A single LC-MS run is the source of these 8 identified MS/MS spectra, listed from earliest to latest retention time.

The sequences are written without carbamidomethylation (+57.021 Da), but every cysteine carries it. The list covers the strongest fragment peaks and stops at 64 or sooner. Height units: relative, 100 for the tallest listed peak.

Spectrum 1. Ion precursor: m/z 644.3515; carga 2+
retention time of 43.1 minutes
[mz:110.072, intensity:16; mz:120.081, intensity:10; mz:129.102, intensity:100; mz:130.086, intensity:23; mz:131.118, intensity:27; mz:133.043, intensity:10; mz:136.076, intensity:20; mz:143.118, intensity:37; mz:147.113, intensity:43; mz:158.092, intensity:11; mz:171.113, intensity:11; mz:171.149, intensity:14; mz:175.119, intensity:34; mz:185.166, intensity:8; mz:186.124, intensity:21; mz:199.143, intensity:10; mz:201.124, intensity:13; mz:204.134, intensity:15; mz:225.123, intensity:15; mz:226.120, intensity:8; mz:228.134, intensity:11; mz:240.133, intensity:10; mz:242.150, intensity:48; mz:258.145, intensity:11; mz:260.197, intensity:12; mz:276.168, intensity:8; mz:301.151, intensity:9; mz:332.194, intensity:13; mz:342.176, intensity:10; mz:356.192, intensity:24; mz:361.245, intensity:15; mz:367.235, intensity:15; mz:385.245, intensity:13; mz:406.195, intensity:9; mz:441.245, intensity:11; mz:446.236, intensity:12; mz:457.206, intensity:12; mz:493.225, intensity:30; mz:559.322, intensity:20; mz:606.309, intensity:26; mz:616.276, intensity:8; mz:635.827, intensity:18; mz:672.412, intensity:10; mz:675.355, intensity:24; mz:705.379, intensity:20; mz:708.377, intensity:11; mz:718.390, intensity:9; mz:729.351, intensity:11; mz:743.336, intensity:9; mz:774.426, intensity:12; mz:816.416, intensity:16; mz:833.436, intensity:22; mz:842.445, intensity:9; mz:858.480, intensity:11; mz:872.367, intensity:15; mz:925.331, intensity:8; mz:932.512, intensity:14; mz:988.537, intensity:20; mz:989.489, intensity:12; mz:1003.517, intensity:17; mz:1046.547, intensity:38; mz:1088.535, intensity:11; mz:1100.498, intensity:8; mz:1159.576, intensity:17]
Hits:
#1 LQNVQVISSDGK (prob. 99%)
Molecular formula: C54H94N16O20 | Calculated monoisotopic mass: 1286.6830 Da | Error: +4.2 ppm | Explained intensity: 42% | From protein: Apolipophorin (GEV33_014302, A0A8J6LD42)
Marked peaks: [(147.11, "y1+"), (204.13, "y2+"), (406.20, "y4+"), (493.23, "y5+"), (606.31, "y6+"), (705.38, "y7+"), (833.44, "y8+"), (932.51, "y9+"), (1046.55, "y10+"), (242.15, "b2+"), (356.19, "b3+"), (129.10, "y1-H2O+"), (130.09, "y1-NH3+"), (301.15, "y3-H2O+"), (816.42, "y8-NH3+"), (225.12, "b2-NH3+"), (342.18, "internal QNV"), (441.25, "internal NVQV")]
Likely interfering peptide: KGDEWILNGQK, charge 2, m/z 644.34; its peaks: b2+ 186.12, y3+ 332.19, y4+ 446.24, y5+ 559.32, b5+ 616.28, b6+ 729.35, b7+ 842.45, y7+ 858.48, y10+ 1159.58

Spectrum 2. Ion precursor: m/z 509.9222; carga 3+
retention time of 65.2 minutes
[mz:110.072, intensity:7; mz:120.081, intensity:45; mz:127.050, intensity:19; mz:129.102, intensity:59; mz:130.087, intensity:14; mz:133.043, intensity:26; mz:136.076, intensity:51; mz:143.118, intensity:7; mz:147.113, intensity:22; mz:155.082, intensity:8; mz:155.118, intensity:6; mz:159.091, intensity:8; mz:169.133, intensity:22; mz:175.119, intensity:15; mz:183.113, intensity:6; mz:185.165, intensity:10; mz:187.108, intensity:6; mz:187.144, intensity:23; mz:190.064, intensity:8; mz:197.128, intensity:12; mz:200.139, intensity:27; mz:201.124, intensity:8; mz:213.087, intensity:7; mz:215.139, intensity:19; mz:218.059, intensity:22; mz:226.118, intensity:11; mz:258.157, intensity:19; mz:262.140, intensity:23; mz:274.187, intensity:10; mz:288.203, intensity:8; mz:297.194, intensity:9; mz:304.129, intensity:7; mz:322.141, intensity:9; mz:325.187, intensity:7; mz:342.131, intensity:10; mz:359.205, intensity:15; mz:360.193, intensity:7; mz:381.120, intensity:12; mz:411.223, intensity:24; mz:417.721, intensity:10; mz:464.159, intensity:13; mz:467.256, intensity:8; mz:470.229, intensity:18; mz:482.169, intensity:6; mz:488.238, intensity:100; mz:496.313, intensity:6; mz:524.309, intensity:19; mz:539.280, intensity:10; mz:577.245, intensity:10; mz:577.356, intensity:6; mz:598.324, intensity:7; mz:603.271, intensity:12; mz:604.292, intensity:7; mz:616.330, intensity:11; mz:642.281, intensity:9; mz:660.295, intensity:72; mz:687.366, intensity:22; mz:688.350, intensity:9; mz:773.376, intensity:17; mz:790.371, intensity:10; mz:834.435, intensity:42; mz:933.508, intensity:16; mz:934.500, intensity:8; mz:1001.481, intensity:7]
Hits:
#1 CGYTLVFAKPEDK (prob. 99%)
Molecular formula: C69H106N16O21S | Calculated monoisotopic mass: 1526.7439 Da | Error: +0.6 ppm | Explained intensity: 61% | From protein: Ribosome biogenesis protein NSA2 homolog (GEV33_003350, A0A8J6LFD8)
Marked peaks: [(147.11, "y1+"), (262.14, "y2+"), (488.24, "y4+"), (616.33, "y5+"), (687.37, "y6+"), (834.44, "y7+"), (417.72, "y7++"), (933.51, "y8+"), (467.26, "y8++"), (218.06, "b2+"), (381.12, "b3+"), (482.17, "b4+"), (129.10, "y1-H2O+"), (130.09, "y1-NH3+"), (470.23, "y4-H2O+"), (598.32, "y5-H2O+"), (464.16, "b4-H2O+"), (577.25, "b5-H2O+"), (133.04, "a1+"), (190.06, "a2+"), (187.14, "internal TL-CO"), (197.13, "internal TL-H2O"), (200.14, "internal AK"), (215.14, "internal TL"), (297.19, "internal AKP"), (304.13, "internal GYT-H2O"), (322.14, "internal GYT"), (342.13, "internal PED"), (120.08, "F immonium"), (136.08, "Y immonium")]

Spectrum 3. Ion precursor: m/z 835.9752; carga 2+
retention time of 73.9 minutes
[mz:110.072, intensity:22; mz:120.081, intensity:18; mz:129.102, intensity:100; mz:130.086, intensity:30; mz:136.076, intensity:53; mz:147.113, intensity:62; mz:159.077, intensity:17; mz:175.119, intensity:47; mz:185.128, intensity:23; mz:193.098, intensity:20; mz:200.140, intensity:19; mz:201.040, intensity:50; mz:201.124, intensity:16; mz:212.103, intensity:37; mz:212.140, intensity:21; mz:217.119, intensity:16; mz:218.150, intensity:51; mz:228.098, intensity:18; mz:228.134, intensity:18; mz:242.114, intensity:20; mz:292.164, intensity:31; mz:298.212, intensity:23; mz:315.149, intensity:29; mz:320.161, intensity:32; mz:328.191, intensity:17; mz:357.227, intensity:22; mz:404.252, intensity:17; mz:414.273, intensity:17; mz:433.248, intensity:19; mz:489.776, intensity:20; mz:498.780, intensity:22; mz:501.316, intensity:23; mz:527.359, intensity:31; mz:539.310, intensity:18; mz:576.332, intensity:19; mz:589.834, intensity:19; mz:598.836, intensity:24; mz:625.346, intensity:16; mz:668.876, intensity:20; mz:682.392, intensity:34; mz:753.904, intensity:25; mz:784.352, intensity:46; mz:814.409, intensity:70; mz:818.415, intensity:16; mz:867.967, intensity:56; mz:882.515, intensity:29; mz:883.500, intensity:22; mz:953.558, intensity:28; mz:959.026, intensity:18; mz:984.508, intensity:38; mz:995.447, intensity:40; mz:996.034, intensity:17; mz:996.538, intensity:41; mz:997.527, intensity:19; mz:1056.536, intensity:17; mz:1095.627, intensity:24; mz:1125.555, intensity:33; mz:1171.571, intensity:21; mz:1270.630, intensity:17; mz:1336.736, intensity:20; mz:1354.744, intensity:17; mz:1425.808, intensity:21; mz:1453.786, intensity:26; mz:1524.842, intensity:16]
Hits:
#1 SLRPLDVNTVTASVAK (prob. 99%)
Molecular formula: C72H127N21O24 | Calculated monoisotopic mass: 1669.9363 Da | Error: -0.3 ppm | Explained intensity: 40% | From protein: Pyruvate dehydrogenase E1 component subunit beta, mitochondrial (GEV33_007951, A0A8J6H9Z0)
Marked peaks: [(147.11, "y1+"), (218.15, "y2+"), (404.25, "y4+"), (576.33, "y6+"), (201.12, "b2+"), (357.23, "b3+"), (682.39, "b6+"), (996.54, "b9+"), (498.78, "b9++"), (1095.63, "b10+"), (598.84, "b11++"), (1354.74, "b13+"), (1453.79, "b14+"), (1524.84, "b15+"), (129.10, "y1-H2O+"), (130.09, "y1-NH3+"), (200.14, "y2-H2O+"), (489.78, "b9-H2O++"), (539.31, "b10-H2O++"), (589.83, "b11-H2O++"), (625.35, "b12-H2O++"), (1336.74, "b13-H2O+"), (668.88, "b13-H2O++"), (753.90, "b15-H2O++"), (1425.81, "a14+"), (328.19, "internal LDV")]

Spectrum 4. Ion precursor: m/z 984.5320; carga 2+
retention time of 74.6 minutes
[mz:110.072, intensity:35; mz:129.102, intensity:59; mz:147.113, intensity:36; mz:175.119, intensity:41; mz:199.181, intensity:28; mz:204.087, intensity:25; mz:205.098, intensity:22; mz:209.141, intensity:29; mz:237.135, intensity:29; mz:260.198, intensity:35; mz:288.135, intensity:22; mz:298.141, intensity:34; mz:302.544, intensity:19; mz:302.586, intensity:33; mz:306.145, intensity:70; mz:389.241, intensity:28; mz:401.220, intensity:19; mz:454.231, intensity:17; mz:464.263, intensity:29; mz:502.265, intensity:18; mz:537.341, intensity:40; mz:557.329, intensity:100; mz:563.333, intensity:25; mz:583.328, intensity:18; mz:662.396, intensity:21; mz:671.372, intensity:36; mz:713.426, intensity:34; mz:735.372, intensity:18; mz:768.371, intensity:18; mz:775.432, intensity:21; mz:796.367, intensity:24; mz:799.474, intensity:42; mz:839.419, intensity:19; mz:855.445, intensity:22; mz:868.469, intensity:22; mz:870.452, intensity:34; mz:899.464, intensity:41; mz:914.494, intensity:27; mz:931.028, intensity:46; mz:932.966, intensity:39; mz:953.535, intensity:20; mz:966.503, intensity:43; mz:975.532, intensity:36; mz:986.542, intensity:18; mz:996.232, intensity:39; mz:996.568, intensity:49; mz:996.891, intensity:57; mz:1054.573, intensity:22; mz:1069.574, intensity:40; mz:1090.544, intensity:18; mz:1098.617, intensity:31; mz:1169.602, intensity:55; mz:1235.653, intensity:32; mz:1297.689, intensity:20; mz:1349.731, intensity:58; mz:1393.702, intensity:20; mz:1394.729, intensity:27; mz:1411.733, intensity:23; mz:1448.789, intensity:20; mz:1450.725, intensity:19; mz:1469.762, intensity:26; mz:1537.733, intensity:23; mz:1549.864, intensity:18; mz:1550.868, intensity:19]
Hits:
#1 GFTLTVNHLADKNPAELK (prob. 99%)
Molecular formula: C88H142N24O27 | Calculated monoisotopic mass: 1967.0476 Da | Error: +0.9 ppm | Explained intensity: 53% | From protein: C1 family cathepsin L11 (GEV33_011899, A0A0B5IZ56)
Marked peaks: [(147.11, "y1+"), (260.20, "y2+"), (389.24, "y3+"), (557.33, "y5+"), (671.37, "y6+"), (799.47, "y7+"), (914.49, "y8+"), (1098.62, "y10+"), (1349.73, "y12+"), (1448.79, "y13+"), (1549.86, "y14+"), (775.43, "y14++"), (205.10, "b2+"), (306.15, "b3+"), (870.45, "b8+"), (1054.57, "b10+"), (1169.60, "b11+"), (1297.69, "b12+"), (1411.73, "b13+"), (129.10, "y1-H2O+"), (288.14, "b3-H2O+"), (401.22, "b4-H2O+"), (502.27, "b5-H2O+"), (966.50, "b9-NH3+"), (1393.70, "b13-H2O+"), (1394.73, "b13-NH3+"), (975.53, "parent-H2O++"), (298.14, "internal PAE"), (464.26, "internal VNHL"), (110.07, "H immonium"), (1550.87, "y14+ M+1")]

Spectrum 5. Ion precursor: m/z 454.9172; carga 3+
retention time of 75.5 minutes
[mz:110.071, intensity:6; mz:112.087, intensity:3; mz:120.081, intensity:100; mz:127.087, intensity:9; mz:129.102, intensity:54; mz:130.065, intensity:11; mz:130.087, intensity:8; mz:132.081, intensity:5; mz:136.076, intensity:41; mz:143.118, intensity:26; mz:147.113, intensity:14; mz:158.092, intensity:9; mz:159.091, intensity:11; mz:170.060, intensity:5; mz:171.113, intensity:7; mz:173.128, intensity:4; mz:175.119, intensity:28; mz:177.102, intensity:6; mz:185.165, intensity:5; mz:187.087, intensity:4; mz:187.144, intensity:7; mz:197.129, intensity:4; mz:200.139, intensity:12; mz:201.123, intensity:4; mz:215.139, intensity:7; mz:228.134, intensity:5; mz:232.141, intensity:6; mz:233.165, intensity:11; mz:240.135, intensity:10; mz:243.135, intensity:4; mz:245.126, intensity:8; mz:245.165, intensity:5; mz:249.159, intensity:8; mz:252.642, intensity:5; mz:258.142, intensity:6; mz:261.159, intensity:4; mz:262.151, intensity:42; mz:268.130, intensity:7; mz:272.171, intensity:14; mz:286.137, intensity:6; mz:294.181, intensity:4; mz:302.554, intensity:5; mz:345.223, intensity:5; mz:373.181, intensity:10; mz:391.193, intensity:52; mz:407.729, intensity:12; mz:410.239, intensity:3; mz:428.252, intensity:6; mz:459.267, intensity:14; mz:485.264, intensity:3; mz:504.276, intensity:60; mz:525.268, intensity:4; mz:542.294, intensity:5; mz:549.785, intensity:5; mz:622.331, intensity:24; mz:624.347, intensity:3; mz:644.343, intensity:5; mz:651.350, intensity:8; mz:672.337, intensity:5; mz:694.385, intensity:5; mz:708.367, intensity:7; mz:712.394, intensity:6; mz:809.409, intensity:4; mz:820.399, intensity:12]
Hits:
#1 GLKELNGFLESR (prob. 98%)
Molecular formula: C60H99N17O19 | Calculated monoisotopic mass: 1361.7303 Da | Error: -0.4 ppm | Explained intensity: 54% | From protein: SUN domain-containing protein (GEV33_013238, A0A8J6H8V3)
Marked peaks: [(175.12, "y1+"), (262.15, "y2+"), (391.19, "y3+"), (504.28, "y4+"), (252.64, "y4++"), (651.35, "y5+"), (708.37, "y6+"), (171.11, "b2+"), (428.25, "b4+"), (712.39, "b7+"), (158.09, "y1-NH3+"), (245.13, "y2-NH3+"), (373.18, "y3-H2O+"), (410.24, "b4-H2O+"), (694.39, "b7-H2O+"), (542.29, "b10-H2O++"), (143.12, "a2+"), (200.14, "internal LN-CO"), (215.14, "internal EL-CO"), (228.13, "internal LN"), (233.17, "internal FL-CO"), (243.14, "internal EL"), (261.16, "internal FL"), (112.09, "R-NH3 immonium"), (120.08, "F immonium")]

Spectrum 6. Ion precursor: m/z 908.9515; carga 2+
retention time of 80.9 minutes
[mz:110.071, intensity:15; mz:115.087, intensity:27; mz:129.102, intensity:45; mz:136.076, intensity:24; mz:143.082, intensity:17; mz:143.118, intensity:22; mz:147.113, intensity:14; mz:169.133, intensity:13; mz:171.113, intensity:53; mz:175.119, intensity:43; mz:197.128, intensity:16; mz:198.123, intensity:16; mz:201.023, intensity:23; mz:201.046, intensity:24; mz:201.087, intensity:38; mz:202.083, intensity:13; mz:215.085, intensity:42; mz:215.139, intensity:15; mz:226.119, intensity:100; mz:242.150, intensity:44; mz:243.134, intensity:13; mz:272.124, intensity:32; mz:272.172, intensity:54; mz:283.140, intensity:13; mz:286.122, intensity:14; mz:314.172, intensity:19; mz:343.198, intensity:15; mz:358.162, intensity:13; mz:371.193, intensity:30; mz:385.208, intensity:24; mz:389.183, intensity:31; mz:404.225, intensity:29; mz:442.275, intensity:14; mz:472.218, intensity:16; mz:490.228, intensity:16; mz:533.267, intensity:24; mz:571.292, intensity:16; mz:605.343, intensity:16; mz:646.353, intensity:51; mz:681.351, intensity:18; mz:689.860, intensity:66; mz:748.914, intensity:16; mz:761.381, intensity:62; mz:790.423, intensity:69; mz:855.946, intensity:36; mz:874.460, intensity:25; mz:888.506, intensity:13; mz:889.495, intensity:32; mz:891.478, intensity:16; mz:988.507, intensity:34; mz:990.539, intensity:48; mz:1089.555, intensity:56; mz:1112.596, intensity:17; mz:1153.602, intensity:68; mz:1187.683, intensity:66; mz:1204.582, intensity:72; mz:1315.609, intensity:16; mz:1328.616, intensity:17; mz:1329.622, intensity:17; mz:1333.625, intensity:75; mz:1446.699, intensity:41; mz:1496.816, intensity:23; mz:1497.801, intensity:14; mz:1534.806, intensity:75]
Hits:
#1 VAAELEDTNIDLETQR (prob. 99%)
Molecular formula: C75H125N21O31 | Calculated monoisotopic mass: 1815.8850 Da | Error: +1.9 ppm | Explained intensity: 38% | From protein: Myosin heavy chain, non-muscle (GEV33_013563, A0A8J6LDN7)
Marked peaks: [(175.12, "y1+"), (404.23, "y3+"), (533.27, "y4+"), (646.35, "y5+"), (761.38, "y6+"), (874.46, "y7+"), (988.51, "y8+"), (1089.56, "y9+"), (1204.58, "y10+"), (1333.63, "y11+"), (1446.70, "y12+"), (171.11, "b2+"), (242.15, "b3+"), (371.19, "b4+"), (1315.61, "y11-H2O+"), (143.12, "a2+"), (343.20, "a4+"), (272.12, "internal AAE"), (314.17, "internal AEL"), (358.16, "internal LED"), (385.21, "internal AAEL")]

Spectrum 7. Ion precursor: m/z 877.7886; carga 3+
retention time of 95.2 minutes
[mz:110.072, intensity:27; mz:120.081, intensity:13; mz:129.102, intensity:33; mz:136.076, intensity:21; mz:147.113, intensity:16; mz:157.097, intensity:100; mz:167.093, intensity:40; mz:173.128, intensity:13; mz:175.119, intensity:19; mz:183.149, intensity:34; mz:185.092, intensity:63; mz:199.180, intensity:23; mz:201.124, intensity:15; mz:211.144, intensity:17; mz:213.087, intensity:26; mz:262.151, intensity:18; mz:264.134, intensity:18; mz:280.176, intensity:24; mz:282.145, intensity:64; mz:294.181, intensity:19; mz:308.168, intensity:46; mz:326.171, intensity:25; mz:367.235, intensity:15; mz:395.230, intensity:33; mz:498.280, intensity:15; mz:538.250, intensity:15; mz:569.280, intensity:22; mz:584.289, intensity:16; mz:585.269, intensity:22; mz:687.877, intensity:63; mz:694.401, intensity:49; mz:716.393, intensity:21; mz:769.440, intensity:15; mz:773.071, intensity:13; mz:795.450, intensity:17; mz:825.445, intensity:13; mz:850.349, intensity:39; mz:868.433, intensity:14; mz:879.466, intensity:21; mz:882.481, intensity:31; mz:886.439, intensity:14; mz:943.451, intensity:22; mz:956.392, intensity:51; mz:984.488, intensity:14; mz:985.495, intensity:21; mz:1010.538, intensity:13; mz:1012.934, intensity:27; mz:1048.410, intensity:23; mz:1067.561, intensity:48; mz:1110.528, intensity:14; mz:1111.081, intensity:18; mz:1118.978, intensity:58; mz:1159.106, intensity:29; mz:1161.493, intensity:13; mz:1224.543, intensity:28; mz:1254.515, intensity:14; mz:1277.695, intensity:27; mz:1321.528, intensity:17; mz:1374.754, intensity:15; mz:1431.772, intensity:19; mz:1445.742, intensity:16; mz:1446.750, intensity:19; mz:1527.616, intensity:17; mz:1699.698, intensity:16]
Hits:
#1 LSNPPQFDSTIGPPLGQSTPVHVSR (prob. 99%)
Molecular formula: C116H183N33O37 | Calculated monoisotopic mass: 2630.3453 Da | Error: -0.5 ppm | Explained intensity: 29% | From protein: Uncharacterized protein (GEV33_011458, A0A8J6HB90)
Marked peaks: [(175.12, "y1+"), (262.15, "y2+"), (498.28, "y4+"), (694.40, "y6+"), (795.45, "y7+"), (882.48, "y8+"), (1010.54, "y9+"), (1067.56, "y10+"), (1277.70, "y12+"), (1374.75, "y13+"), (687.88, "y13++"), (1431.77, "y14+"), (716.39, "y14++"), (1159.11, "y22++"), (773.07, "y22+++"), (201.12, "b2+"), (173.13, "a2+"), (585.27, "internal PPQFD"), (110.07, "H immonium"), (120.08, "F immonium")]

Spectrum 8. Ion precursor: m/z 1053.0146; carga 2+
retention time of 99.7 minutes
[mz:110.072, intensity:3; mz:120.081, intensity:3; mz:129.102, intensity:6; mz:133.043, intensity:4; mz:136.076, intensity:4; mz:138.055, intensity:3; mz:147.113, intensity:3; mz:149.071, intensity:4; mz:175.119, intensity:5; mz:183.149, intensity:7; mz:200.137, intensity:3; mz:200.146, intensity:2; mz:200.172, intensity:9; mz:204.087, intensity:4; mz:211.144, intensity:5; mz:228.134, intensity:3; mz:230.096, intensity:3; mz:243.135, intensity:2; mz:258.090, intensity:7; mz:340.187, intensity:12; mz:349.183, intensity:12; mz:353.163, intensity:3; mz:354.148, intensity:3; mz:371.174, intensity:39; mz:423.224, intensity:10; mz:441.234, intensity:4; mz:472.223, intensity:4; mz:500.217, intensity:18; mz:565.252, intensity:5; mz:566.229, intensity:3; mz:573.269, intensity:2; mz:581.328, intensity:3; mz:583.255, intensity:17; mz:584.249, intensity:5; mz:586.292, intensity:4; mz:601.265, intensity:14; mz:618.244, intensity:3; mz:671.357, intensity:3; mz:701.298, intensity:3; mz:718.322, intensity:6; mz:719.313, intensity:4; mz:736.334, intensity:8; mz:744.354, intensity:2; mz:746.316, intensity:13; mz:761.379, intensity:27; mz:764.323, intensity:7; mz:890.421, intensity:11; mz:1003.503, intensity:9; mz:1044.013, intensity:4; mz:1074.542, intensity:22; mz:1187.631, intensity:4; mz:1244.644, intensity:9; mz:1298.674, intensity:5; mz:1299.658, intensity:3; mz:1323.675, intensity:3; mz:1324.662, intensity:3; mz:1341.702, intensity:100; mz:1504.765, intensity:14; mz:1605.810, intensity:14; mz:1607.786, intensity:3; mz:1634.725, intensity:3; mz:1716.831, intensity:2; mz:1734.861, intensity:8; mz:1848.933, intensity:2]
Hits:
#1 CPIETYPGIAIEPVTDSSR (prob. 99%)
Molecular formula: C91H145N23O32S | Calculated monoisotopic mass: 2104.0147 Da | Error: -0.0 ppm | Explained intensity: 82% | From protein: 26S proteasome regulatory subunit 8 (GEV33_010249, A0A8J6L9Z8)
Marked peaks: [(175.12, "y1+"), (349.18, "y3+"), (565.25, "y5+"), (761.38, "y7+"), (890.42, "y8+"), (1003.50, "y9+"), (1074.54, "y10+"), (1187.63, "y11+"), (1244.64, "y12+"), (1341.70, "y13+"), (671.36, "y13++"), (1504.77, "y14+"), (1605.81, "y15+"), (1734.86, "y16+"), (258.09, "b2+"), (371.17, "b3+"), (500.22, "b4+"), (601.27, "b5+"), (764.32, "b6+"), (744.35, "y7-NH3+"), (1323.68, "y13-H2O+"), (1324.66, "y13-NH3+"), (1716.83, "y16-H2O+"), (353.16, "b3-H2O+"), (583.26, "b5-H2O+"), (746.32, "b6-H2O+"), (133.04, "a1+"), (230.10, "a2+"), (472.22, "a4+"), (573.27, "a5+"), (736.33, "a6+"), (1044.01, "parent-H2O++"), (183.15, "internal PI-CO"), (211.14, "internal PI"), (243.14, "internal IE"), (340.19, "internal PIE"), (441.23, "internal PIET"), (581.33, "internal PGIAIE"), (136.08, "Y immonium")]

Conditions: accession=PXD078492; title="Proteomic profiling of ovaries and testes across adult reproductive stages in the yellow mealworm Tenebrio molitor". Biological source: Tenebrio molitor. Gonad proteins digested to peptides; EASY-nLC 1200 with C18 trap and 15 cm analytical column, 120-min gradient, Q Exactive HF, data-dependent acquisition. The sample: material: ovary; time: 1 days post-eclosion. Digestion was done with trypsin. Fragmentation was carried out by HCD, with Q Exactive HF as the instrument.